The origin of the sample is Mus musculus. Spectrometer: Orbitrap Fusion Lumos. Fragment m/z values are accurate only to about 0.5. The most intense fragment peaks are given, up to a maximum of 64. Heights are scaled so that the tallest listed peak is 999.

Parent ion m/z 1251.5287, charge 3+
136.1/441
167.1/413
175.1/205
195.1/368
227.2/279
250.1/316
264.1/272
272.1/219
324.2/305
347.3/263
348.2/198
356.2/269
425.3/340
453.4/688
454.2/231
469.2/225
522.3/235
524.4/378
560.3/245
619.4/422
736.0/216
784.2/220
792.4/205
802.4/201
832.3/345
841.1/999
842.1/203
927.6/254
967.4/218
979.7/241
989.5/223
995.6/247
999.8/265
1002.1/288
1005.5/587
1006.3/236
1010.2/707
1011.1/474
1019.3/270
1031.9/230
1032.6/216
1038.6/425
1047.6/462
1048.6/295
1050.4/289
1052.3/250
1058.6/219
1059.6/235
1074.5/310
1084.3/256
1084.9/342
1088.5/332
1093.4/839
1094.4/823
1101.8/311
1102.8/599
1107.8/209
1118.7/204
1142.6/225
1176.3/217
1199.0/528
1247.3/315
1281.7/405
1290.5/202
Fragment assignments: none
Peptide: no peptide assigned